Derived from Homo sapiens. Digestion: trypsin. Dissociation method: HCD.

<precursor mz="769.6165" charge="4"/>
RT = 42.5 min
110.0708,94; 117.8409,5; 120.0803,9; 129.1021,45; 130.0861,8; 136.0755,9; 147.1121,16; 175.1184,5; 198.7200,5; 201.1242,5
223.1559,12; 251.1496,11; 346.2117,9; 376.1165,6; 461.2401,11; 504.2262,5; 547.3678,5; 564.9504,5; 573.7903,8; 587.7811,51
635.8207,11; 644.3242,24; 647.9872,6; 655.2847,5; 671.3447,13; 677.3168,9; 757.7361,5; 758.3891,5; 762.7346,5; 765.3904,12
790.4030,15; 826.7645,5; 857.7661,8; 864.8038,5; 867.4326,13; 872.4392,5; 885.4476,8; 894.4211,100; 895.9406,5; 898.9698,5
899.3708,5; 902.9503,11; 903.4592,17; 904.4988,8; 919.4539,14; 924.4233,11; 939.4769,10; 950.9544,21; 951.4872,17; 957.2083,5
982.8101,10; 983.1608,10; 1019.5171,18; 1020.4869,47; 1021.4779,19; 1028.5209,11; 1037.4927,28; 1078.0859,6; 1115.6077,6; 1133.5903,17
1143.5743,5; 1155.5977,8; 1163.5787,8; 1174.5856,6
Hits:
* KMDEYVASLHLPSFDAHLTELTDDQAK picked at isotope +1	90%
Elemental formula: C135H208N34O46S; Calculated monoisotopic mass: 3073.4703 Da; Backbone bonds with an ion: 16 of 26; Neutral mass: 3074.437 Da (M+1 peak)
Identified fragments:
  110.0708 imm(H)
  120.0803 imm(F)
  129.1021 y1-H2O
  130.0861 y1-NH3
  136.0755 imm(Y)
  147.1121 y1
  201.1242 y2-NH3
  346.2117 y3
  461.2401 y4
  504.2262 b4
  587.7811 b10 2+
  635.8207 y11 2+
  644.3242 b11 2+
  647.9872 b17 3+
  671.3447 y12 2+
  677.3168 y6
  790.4030 y7
  857.7661 y23 3+
  867.4326 b15 2+
  894.4211 y16 2+
  902.9503 b16 2+
  903.4592 b16 2+ iso1
  919.4539 y8
  924.4233 b8
  950.9544 y17 2+
  982.8101 y26 3+
  1019.5171 y18 2+
  1020.4869 y9
  1037.4927 b9
  1133.5903 y10
  1174.5856 b10